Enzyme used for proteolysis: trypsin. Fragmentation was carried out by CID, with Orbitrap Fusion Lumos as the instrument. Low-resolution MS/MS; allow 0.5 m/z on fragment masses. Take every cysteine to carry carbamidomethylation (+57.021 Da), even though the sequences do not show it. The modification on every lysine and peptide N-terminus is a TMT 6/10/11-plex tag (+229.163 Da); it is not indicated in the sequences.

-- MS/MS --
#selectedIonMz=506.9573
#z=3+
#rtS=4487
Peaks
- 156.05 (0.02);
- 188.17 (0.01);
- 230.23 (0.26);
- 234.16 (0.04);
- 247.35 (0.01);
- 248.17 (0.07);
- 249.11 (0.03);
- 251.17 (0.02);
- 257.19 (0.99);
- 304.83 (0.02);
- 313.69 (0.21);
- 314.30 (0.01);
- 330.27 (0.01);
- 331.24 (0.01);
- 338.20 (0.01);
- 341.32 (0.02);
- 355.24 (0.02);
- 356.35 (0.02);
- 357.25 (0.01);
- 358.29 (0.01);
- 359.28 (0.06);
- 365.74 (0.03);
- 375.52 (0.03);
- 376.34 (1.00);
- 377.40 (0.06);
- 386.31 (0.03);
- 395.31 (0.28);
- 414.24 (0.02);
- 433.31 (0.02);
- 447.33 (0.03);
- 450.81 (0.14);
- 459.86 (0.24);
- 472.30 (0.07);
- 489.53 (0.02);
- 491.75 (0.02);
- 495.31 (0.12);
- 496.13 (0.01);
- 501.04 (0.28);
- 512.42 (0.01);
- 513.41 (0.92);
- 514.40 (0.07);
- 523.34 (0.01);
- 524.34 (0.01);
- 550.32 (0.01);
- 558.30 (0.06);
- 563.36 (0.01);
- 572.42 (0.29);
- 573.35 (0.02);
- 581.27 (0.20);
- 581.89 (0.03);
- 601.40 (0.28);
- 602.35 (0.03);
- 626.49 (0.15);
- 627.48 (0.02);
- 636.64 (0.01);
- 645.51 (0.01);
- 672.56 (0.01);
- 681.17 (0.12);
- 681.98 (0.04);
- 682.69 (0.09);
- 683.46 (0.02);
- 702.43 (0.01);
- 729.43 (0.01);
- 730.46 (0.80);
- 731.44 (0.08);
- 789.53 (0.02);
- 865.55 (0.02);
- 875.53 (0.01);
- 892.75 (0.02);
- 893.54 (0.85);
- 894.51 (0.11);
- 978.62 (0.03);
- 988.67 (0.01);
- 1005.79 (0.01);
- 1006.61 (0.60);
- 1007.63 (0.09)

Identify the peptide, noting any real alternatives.
EIEEYIHK
ID confidence: very strong

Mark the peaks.
376.34: y1 | 513.41: y2 | 257.19: y2++ | 626.49: y3 | 313.69: y3++ | 395.31: y4++ | 459.86: y5++ | 581.27: y7++ | 472.30: b2 | 601.40: b3 | 730.46: b4 | 365.74: b4++ | 893.54: b5 | 447.33: b5++ | 1006.61: b6 | 386.31: y4-H2O++ | 450.81: y5-H2O++ | 501.04: prec-H2O+++ | 377.40: y1 M+1 | 514.40: y2 M+1 | 602.35: b3 M+1 | 627.48: y3 M+1 | 731.44: b4 M+1 | 894.51: b5 M+1 | 1007.63: b6 M+1

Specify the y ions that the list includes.
y1, y2, y3, y4, y5 and y7.

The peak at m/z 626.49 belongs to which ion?
At m/z 626.49: y3, corresponding to the last 3 residues (IHK), charge 1+.